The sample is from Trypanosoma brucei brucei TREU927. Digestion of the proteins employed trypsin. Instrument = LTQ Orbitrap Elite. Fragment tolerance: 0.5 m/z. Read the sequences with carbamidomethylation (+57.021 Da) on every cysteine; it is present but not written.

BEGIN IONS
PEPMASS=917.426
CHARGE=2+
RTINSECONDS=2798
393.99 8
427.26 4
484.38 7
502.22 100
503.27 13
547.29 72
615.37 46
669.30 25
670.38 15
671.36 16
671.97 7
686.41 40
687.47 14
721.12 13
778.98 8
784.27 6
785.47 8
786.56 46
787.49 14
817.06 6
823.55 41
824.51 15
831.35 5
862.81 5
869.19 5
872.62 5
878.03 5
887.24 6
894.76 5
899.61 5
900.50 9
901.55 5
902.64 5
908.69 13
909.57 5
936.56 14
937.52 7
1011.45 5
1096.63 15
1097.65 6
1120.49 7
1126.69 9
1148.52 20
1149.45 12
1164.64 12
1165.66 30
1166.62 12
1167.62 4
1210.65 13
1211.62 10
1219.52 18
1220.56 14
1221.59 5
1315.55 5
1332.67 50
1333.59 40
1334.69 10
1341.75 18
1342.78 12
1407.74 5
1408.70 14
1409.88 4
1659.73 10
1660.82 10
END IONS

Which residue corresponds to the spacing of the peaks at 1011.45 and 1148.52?
The spacing comes out at 137.07. That corresponds to histidine (H), residue mass 137.06.

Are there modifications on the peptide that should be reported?
No reportable modification.

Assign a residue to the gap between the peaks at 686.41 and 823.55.
The match is histidine (H): gap 137.14, residue mass 137.06.

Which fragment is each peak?
y(4)-18 (484.38) | y(4) (502.22) | y(4) isotope (503.27) | y(5) (615.37) | y(6)-17 (669.30) | y(11)(2+) (671.36) | y(6) (686.41) | y(6) isotope (687.47) | y(12)(2+) (721.12) | y(13)(2+) (786.56) | y(7) (823.55) | y(7) isotope (824.51) | parent-18(2+) (908.69) | y(8) (936.56) | y(8) isotope (937.52) | b(8) (1011.45) | y(9) (1096.63) | y(9) isotope (1097.65) | a(9) (1120.49) | b(9) (1148.52) | b(9) isotope (1149.45) | y(10) (1210.65) | y(10) isotope (1211.62) | b(10) (1219.52) | b(10) isotope (1220.56) | b(11)-17 (1315.55) | b(11) (1332.67) | b(11) isotope (1333.59) | y(11) (1341.75) | y(11) isotope (1342.78) | b(14) (1659.73) | b(14) isotope (1660.82)

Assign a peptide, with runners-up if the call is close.
FDMVMNCLHALPTER, probability 0.99